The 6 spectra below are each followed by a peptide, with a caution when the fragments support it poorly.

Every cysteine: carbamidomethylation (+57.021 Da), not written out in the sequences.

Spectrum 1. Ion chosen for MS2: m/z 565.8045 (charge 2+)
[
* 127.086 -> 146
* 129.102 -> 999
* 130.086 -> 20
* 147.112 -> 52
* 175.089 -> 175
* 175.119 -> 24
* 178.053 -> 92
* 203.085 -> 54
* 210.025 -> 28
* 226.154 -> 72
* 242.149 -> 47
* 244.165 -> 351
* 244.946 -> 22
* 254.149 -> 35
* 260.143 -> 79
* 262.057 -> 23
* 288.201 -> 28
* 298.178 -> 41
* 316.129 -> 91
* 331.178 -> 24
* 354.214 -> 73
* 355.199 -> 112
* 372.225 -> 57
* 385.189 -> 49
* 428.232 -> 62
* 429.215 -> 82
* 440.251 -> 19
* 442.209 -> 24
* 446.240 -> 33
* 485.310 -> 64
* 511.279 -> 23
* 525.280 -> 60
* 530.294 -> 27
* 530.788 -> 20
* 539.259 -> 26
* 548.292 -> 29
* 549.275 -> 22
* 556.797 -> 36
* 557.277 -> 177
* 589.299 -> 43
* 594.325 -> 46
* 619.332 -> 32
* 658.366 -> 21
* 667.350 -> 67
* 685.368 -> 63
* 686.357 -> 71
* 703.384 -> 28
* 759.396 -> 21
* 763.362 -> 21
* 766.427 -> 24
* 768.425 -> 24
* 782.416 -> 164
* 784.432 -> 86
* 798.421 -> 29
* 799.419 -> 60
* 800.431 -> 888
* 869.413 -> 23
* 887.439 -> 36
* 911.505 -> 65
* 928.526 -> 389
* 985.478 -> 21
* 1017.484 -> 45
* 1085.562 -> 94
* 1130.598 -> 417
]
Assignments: 129.10 [y1-H2O]; 130.09 [y1-NH3]; 147.11 [y1]; 175.09 [a2]; 203.09 [b2]; 226.15 [y2-H2O]; 242.15 [int. IQ]; 244.17 [y2]; 260.14 [int. MK]; 316.13 [int. PW[Dioxidation]]; 331.18 [b3]; 354.21 [y3-H2O]; 355.20 [y3-NH3]; 372.23 [y3]; 428.23 [b4]; 429.22 [int. PW[Dioxidation]I]; 485.31 [y4]; 530.29 [y8++]; 556.80 [prec-H2O++]; 686.36 [y5-NH3]; 703.38 [y5]; 759.40 [b6]; 800.43 [y6]; 887.44 [b7]; 911.51 [y7-NH3]; 928.53 [y7]; 1130.60 [prec]
Best hit: AMKPW[Dioxidation]IQPK
Match confidence: 0.90
Elemental formula: C52H83N13O13S
Precursor error: -0.8 ppm
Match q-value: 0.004
Source protein: Alpha-S2-casein (CSN1S2, P02663)
Position in protein: 204-212
Measured neutral mass: 1129.594 Da

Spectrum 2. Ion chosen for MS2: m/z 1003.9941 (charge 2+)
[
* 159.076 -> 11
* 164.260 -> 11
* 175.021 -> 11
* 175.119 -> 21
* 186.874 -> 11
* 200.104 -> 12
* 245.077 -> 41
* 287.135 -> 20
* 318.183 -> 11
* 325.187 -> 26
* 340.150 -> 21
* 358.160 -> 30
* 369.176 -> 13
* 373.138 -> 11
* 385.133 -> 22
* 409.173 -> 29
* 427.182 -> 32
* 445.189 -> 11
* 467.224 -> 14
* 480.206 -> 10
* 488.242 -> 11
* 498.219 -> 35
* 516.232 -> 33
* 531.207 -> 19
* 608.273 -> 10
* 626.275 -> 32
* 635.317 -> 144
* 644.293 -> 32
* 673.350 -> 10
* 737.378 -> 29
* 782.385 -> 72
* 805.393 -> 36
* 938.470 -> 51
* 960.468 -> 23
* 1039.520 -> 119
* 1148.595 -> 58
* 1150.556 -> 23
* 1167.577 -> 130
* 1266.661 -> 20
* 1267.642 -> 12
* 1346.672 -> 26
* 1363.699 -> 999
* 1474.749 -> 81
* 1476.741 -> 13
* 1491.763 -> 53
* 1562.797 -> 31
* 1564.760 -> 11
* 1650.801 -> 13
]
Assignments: 159.08 [int. SA]; 175.12 [y1]; 200.10 [int. AQ]; 245.08 [b2]; 287.14 [y2-NH3]; 325.19 [int. QPV]; 340.15 [b3-H2O]; 358.16 [b3]; 427.18 [b4-H2O]; 445.19 [b4]; 467.22 [y3]; 498.22 [b5-H2O]; 516.23 [b5]; 626.28 [b6-H2O]; 635.32 [y5]; 644.29 [b6]; 673.35 [y11-H2O++]; 737.38 [y12-H2O++]; 782.39 [y6]; 938.47 [y7]; 1039.52 [y8]; 1150.56 [y9-NH3]; 1167.58 [y9]; 1266.66 [y10]; 1346.67 [y11-NH3]; 1363.70 [y11]; 1474.75 [y12-NH3]; 1491.76 [y12]; 1562.80 [y13]
Best hit: EDLSAQPVQTK[Formyl]FPAYER
Match confidence: 0.90
Elemental formula: C89H135N23O30
Precursor error: -0.4 ppm
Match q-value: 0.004
Source protein: Tight junction protein 1 (Tjp1, P39447)
Position in protein: 619-635
Measured neutral mass: 2005.974 Da

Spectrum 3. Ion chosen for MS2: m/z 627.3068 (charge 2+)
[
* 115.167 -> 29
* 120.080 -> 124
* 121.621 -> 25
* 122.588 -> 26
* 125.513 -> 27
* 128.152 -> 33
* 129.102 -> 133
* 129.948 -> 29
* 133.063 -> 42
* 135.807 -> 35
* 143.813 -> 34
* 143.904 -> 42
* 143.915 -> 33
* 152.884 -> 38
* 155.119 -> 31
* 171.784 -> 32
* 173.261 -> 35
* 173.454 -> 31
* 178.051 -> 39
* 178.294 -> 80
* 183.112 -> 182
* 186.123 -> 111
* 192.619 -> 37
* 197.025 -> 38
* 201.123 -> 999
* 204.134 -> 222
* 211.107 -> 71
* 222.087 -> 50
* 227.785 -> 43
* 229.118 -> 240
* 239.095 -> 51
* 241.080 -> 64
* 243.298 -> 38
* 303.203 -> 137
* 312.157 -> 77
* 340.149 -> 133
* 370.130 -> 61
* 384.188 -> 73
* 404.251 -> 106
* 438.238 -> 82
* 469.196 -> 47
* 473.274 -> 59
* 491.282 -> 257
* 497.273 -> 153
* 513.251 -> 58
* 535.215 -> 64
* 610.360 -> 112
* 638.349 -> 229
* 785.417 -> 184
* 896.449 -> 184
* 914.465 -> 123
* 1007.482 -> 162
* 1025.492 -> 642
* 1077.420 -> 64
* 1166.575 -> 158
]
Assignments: 120.08 [F immonium]; 129.10 [y1-H2O]; 186.12 [y2-H2O]; 201.12 [a2]; 204.13 [y2]; 211.11 [b2-H2O]; 229.12 [b2]; 241.08 [int. E[Dehydrated]E]; 303.20 [y3]; 312.16 [a3]; 340.15 [b3]; 404.25 [y4]; 469.20 [b4]; 473.27 [y5-H2O]; 491.28 [y5]; 513.25 [y9++]; 535.22 [int. E[Dehydrated]EFF]; 638.35 [y6]; 785.42 [y7]; 896.45 [y8-H2O]; 914.47 [y8]; 1007.48 [y9-H2O]; 1025.49 [y9]
Best hit: DLE[Dehydrated]EFFSTVGK
Match confidence: 0.85
Elemental formula: C58H84N12O19
Precursor error: +1.2 ppm
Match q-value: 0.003
Source protein: RNA-binding protein 39 (Rbm39, Q8VH51)
Position in protein: 168-178
Measured neutral mass: 1252.599 Da

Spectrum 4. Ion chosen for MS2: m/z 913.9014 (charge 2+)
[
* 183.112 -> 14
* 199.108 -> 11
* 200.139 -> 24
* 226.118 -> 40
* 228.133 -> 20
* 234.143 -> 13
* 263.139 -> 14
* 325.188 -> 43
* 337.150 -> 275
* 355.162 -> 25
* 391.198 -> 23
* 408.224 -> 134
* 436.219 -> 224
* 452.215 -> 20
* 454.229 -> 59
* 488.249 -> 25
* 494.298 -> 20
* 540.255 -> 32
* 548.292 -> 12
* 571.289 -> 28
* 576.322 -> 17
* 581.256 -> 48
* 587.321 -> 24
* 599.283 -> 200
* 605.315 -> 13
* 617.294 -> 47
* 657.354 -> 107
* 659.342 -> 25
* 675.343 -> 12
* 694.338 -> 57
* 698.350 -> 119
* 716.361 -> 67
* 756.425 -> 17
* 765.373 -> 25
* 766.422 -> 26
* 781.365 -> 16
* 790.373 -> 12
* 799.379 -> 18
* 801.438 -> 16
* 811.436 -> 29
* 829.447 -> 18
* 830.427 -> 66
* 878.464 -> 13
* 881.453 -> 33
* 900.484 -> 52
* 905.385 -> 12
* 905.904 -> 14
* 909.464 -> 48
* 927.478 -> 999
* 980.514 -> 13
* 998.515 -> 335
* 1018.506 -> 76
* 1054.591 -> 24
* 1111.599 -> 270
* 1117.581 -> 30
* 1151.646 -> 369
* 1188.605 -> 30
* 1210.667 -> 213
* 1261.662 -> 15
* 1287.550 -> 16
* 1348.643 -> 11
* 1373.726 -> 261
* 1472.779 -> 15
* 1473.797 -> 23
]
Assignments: 540.26 [y3]; 766.42 [y5]; 781.37 [y13-H2O++]; 790.37 [y13++]; 881.45 [y6]; 905.39 [prec-NH3++]; 1018.51 [y7]; 1117.58 [y8]; 1188.61 [y9]; 1287.55 [b12]; 1348.64 [y10]
Best hit: SCGSSCAVHDLIFW[Dioxidation]R
Match confidence: 0.40
Measured neutral mass: 1825.788 Da

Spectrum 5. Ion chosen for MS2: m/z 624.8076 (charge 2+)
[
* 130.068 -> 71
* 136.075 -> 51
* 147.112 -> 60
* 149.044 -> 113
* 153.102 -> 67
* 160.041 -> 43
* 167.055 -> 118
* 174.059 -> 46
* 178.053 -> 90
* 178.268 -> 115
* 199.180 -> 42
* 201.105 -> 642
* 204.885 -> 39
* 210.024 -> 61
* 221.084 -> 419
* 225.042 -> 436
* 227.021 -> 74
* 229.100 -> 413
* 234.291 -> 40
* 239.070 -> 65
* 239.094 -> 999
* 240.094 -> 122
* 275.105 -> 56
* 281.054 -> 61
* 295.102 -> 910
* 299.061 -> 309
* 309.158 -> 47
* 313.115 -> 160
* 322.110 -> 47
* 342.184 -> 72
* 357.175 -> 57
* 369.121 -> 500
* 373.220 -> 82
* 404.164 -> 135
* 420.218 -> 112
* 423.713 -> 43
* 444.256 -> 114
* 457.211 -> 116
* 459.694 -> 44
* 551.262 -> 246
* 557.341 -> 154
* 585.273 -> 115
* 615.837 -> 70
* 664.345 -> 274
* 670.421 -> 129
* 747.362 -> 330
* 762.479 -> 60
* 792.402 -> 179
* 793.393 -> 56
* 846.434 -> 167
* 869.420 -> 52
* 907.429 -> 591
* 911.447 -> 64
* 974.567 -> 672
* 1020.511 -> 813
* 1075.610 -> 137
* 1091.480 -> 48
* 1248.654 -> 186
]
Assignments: 201.11 [a2]; 229.10 [b2]; 342.18 [b3]; 357.18 [int. LDQ]; 420.22 [y4]; 457.21 [b4]; 551.26 [y5]; 585.27 [b5]; 664.35 [y6]; 792.40 [y7]; 907.43 [y8]; 1020.51 [y9]
Best hit: [Delta:H(2)C(2)]-AMLDQLMGTSR
Match confidence: 0.85
Precursor error: +0.3 ppm
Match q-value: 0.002
Source protein: Putative RNA-binding protein Luc7-like 2 (Luc7l2, Q7TNC4)
Position in protein: 9-19
Measured neutral mass: 1247.601 Da

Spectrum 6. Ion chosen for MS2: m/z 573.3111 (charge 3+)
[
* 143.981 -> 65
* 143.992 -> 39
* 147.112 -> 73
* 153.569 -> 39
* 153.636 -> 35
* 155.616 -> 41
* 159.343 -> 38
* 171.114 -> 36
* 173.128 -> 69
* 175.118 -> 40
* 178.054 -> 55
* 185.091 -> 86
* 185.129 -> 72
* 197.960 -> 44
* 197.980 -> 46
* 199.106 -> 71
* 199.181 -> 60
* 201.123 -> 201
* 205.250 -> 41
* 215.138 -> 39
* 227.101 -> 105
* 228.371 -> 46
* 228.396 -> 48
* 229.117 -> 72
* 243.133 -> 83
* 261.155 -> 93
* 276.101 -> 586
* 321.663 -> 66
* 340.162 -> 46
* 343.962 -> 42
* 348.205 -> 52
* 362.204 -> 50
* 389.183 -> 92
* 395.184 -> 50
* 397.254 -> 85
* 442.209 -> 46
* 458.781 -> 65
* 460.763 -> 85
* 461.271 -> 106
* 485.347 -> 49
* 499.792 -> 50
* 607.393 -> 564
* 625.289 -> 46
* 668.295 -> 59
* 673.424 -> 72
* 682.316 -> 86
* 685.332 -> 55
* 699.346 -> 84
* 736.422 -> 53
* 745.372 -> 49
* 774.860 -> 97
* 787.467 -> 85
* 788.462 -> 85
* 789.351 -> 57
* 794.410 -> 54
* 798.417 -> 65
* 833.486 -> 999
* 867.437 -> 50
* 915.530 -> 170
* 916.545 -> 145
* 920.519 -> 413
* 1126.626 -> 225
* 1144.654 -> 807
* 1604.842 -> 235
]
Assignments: 147.11 [y1]; 173.13 [a2]; 185.09 [int. SP]; 199.11 [int. PE-CO]; 201.12 [b2]; 227.10 [int. PE]; 321.66 [b6++]; 348.21 [int. PIH]; 397.25 [y3]; 460.76 [y8++]; 607.39 [y5]; 625.29 [b6-NH3]; 682.32 [b7-NH3]; 699.35 [b7]; 794.41 [y15-NH3++]; 798.42 [b8]; 833.49 [y7]; 867.44 [b9-H2O]; 920.52 [y8]; 1604.84 [y15]
Best hit: ISGNNK[Formyl]GVSPEPIHLK
Match confidence: 0.70
Other possibilities: [Formyl]-ISGNNKGVSPEPIHLK 0.10
Measured neutral mass: 1716.911 Da

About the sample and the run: The biological material was derived from Mus musculus. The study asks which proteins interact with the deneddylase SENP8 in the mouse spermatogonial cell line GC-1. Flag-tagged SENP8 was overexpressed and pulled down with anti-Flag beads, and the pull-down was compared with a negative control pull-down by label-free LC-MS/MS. Digested with trypsin. Acquisition was done on Orbitrap Fusion Lumos. Fragment peaks have been charge-reduced to 1+ wherever their charge could be determined.